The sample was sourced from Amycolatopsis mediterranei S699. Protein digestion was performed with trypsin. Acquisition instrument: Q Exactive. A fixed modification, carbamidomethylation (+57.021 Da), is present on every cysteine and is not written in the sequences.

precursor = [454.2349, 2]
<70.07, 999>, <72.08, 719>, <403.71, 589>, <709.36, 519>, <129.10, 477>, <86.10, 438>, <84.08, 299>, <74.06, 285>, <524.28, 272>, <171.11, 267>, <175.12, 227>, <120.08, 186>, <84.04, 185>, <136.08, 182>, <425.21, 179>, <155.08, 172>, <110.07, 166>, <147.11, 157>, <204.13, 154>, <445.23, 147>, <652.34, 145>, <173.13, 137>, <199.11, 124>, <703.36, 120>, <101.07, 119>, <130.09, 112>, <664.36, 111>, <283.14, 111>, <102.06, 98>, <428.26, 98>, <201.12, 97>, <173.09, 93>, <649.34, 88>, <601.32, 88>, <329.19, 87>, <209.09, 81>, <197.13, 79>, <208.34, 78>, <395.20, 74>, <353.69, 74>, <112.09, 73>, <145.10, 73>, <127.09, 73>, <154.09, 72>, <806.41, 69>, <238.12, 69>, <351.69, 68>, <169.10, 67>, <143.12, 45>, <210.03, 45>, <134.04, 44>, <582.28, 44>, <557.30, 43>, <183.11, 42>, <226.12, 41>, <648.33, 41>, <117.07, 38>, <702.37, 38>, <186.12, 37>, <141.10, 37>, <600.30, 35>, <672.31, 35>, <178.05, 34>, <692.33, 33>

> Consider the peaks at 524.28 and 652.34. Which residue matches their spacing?
The observed gap, 128.06, agrees with the residue mass of glutamine (Q), 128.06.

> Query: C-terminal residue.
R = arginine.

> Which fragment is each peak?
175.12 y1
425.21 y3
524.28 y4
652.34 y5
709.36 y6
806.41 y7
403.71 y7++
199.11 b2
692.33 y6-NH3
395.20 y7-NH3++
238.12 b3-H2O
74.06 a1
171.11 a2
445.23 precursor-H2O++
127.09 int(PG-CO)
155.08 int(PG)
283.14 int(PGQ)
70.07 imm(P)
72.08 imm(V)
84.04 imm(Q-NH3)
101.07 imm(Q)
112.09 imm(R-NH3)
136.08 imm(Y)

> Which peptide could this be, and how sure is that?
- TPGQVYSR, probability 99%

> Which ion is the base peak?
That's imm(P) at m/z 70.07, in other words the immonium ion of proline.

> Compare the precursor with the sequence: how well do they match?
By calculation the m/z is 454.2352, which means an error of -0.8 ppm.

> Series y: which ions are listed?
y1, y3, y4, y5, y6 and y7.

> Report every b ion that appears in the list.
b2.